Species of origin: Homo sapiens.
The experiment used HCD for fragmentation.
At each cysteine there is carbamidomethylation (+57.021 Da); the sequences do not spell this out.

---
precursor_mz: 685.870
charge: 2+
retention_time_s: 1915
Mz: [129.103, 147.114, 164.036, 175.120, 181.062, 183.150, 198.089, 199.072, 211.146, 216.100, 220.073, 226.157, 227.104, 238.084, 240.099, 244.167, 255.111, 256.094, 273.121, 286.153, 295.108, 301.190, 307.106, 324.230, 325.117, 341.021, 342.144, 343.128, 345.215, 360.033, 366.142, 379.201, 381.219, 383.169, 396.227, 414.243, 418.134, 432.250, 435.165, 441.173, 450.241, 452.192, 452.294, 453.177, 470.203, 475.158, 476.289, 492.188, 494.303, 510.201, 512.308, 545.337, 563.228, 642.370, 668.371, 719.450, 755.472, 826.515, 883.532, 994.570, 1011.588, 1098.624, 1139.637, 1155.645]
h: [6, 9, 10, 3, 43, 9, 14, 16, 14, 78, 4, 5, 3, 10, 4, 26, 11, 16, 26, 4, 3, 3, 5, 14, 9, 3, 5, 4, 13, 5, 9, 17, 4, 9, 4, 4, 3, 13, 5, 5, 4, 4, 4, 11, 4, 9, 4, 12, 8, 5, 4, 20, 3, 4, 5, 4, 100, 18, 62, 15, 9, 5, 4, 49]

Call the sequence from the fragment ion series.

Precursor record: m/z 685.870 | charge 2+ | neutral mass 1369.725 Da.

The y series is read from the C-terminus and starts from water plus a proton (19.018):
y1 147.114: +128.096 = K
y2 244.167: +97.053 = P
y3 345.215: +101.048 = T
y4 432.250: +87.035 = S
y5 545.337: +113.087 = L/I
y7 755.472: +210.135 = a gap that may be L/I + P (this step gives no order)
y8 826.515: +71.043 = A
y9 883.532: +57.017 = G
y10 1011.588: +128.056 = Q
y11 1098.624: +87.036 = S
y12 1155.645: +57.021 = G
The whole peptide (MH+) lies 215.09 above the last y ion, matching a gap that may be N + T, or Q + S (this step gives no order)

The b series goes from the N-terminus, and its starting value is a proton (1.007):
b2 216.100: +215.093 = a gap that may be N + T, or Q + S (this step gives no order)
b3 273.121: +57.021 = G

That gives [215.093 Da]GSQGA[210.135 Da]LSTPK; these steps do not settle the rest. Read L as L or I.

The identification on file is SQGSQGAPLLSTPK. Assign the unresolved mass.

- SQ: calculated 215.091, observed 215.093
- PL: calculated 210.137, observed 210.135
The peptide's calculated mass is 1369.720 Da.

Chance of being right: 99%
Fragment ions: y1-H2O = 129.10, y1 = 147.11, internal-PL-CO = 183.15, b2-H2O = 198.09, b2-NH3 = 199.07, internal-PL = 211.15, b2 = 216.10, y2-H2O = 226.16, y2 = 244.17, b3-H2O = 255.11, b3-NH3 = 256.09, b3 = 273.12, internal-PLL = 324.23, b4-H2O = 342.14, b4-NH3 = 343.13, y3 = 345.22, y4 = 432.25, b5-H2O = 470.20, internal-PLLST = 512.31, y5 = 545.34, y7 = 755.47, y8 = 826.52, y9 = 883.53, y10-NH3 = 994.57, y10 = 1011.59, y11 = 1098.62, y12 = 1155.65